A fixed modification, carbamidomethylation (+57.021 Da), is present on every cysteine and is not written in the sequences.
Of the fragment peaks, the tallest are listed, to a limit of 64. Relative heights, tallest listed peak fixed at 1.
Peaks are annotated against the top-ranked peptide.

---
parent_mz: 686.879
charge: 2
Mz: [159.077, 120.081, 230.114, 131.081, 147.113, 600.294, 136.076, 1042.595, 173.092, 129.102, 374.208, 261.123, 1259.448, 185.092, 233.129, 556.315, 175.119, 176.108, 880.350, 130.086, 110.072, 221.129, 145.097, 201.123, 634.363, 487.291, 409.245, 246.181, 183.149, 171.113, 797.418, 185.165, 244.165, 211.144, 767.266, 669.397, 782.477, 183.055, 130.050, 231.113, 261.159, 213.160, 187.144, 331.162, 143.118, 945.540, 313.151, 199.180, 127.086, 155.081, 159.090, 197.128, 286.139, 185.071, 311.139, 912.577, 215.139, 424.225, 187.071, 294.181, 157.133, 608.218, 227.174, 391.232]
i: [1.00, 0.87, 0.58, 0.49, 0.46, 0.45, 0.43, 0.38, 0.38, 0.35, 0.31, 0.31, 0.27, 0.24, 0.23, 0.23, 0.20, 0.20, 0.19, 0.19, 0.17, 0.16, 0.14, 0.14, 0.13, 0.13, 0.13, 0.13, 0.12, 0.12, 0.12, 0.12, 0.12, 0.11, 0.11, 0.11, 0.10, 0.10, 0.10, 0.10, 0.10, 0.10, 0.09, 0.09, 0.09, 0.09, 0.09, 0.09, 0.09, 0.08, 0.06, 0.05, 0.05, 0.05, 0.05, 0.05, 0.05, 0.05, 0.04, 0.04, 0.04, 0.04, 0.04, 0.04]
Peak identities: 159.077 b2, 120.081 Imm-F, 230.114 b3, 131.081 a2, 147.113 y1, 136.076 Imm-Y, 1042.595 y8, 173.092 int AT, 129.102 y1-H2O, 374.208 int PYL, 261.123 int PY, 233.129 int PY-CO, 556.315 y4, 130.086 y1-NH3, 145.097 int AT-CO, 634.363 y11-H2O²⁺, 487.291 int PYLL, 409.245 y3, 246.181 y2, 797.418 int PYLLFY, 669.397 y5, 782.477 y6, 261.159 int LF, 331.162 b4, 945.540 y7, 313.151 b4-H2O, 199.180 int LL-CO, 155.081 int AT-H2O, 311.139 int FY, 424.225 int LFY, 227.174 int LL, 391.232 y3-H2O
Potential peptides: {"SAATPYLLFYVK": "99%"}
Modified residues: none
Formula: C68H101N13O17
Calculated mass: 1371.7438 Da
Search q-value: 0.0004
Measured neutral mass: 1371.743 Da
Stretches of unproven order: S1-A2

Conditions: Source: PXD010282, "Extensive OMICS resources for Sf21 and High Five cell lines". Species in the dataset: Spodoptera frugiperda and Trichoplusia ni. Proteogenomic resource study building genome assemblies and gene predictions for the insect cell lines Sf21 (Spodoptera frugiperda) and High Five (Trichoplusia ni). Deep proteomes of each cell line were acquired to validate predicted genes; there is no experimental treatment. Digestion protease: trypsin. Peaks come from MaxQuant's processed lists, in which most multiply charged fragments are given as 1+.